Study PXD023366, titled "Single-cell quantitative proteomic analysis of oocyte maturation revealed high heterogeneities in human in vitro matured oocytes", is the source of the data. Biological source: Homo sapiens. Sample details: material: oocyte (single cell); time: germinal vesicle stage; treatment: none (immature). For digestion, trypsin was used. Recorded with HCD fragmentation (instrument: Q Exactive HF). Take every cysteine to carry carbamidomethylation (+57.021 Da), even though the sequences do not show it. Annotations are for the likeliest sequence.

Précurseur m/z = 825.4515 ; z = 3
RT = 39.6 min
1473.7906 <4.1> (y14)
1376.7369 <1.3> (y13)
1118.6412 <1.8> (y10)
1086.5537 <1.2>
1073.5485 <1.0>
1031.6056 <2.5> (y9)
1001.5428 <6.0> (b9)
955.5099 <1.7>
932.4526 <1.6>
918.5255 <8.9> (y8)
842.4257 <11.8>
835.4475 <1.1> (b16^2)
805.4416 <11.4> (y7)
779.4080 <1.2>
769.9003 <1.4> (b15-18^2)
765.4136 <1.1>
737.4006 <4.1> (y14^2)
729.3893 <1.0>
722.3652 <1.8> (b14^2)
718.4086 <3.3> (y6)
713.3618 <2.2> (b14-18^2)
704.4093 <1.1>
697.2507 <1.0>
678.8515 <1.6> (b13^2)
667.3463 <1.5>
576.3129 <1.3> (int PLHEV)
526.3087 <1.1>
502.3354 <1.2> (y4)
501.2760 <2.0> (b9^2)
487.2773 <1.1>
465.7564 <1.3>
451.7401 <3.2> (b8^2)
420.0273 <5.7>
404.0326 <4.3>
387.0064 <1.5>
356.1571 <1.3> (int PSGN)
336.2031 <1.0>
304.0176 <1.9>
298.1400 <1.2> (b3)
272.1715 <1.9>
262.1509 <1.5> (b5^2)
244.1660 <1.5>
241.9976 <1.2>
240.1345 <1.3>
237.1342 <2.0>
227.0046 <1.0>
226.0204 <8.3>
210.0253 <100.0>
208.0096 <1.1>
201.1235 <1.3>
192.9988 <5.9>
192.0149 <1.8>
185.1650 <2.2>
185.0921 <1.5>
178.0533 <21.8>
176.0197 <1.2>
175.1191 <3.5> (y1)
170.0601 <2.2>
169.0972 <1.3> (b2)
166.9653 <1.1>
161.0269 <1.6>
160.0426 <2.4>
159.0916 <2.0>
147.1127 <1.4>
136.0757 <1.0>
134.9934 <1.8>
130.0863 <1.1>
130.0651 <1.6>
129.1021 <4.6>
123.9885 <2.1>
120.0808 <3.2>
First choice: APEKPLHEVPSGNSLLSSETILR
Match confidence: confident, 99%
Mods: none; Theoretical neutral mass: 2473.3177 Da; Error: +6.1 ppm; Bonds covered: 13 of 22; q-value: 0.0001; Source protein: SH3 domain-containing kinase-binding protein 1 (SH3KBP1, Q96B97); Protein positions: 69-91; Taxon: Homo sapiens; Order taken from the database: A1-P2, K4-P5, L6-E8, S11-N13, S18-E19, T20-L22